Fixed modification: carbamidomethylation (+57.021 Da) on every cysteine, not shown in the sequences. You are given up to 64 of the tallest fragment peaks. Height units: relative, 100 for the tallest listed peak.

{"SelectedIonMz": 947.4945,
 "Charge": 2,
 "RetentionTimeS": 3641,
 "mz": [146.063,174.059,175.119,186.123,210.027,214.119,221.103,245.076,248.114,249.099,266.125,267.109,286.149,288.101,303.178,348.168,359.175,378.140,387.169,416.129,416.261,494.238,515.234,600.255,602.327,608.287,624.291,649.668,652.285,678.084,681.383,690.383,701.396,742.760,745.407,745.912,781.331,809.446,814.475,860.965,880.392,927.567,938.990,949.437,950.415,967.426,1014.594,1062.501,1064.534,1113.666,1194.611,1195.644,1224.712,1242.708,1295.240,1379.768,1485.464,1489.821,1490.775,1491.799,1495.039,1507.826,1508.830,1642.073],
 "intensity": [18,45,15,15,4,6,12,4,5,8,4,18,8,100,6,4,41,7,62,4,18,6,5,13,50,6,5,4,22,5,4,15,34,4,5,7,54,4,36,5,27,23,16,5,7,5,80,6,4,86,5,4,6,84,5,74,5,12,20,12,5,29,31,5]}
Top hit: [Acetyl]-MNVQHEVSLLVGEIQR
Confidence: confident
Alternative assignments: none found
Modifications: acetylation on the N-terminus
Calculated monoisotopic mass: 1892.9778 Da
Intensity explained: 88%
Bond coverage: 14 of 15
Neutral mass: 1892.974 Da
Interpreted peaks: 146.06 = a1; 174.06 = b1; 175.12 = y1; 186.12 = int. NV-CO; 214.12 = int. NV; 249.10 = int. HE-H2O; 266.13 = int. QH; 267.11 = int. HE; 286.15 = y2-NH3; 288.10 = b2; 303.18 = y2; 359.18 = a3; 387.17 = b3; 416.26 = y3; 494.24 = int. VQHE; 515.23 = b4; 602.33 = y5; 624.29 = a5; 652.29 = b5; 681.38 = y12-H2O 2+; 690.38 = y12 2+; 701.40 = y6; 745.41 = y13-H2O 2+; 745.91 = y13-NH3 2+; 781.33 = b6; 814.48 = y7; 860.97 = y15 2+; 880.39 = b7; 927.57 = y8; 938.99 = prec-NH3 2+; 950.42 = b8-NH3; 967.43 = b8; 1014.59 = y9; 1062.50 = b9-H2O; 1113.67 = y10; 1224.71 = y11-H2O; 1242.71 = y11; 1379.77 = y12; 1489.82 = y13-H2O; 1507.83 = y13; 1508.83 = y13 isotope

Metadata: organism=Salmo salar. Sample conditions: material: skin mucus; time: 7 weeks of feeding. Cleaved with trypsin. The mass spectrometer used was Q Exactive, with HCD as the fragmentation method.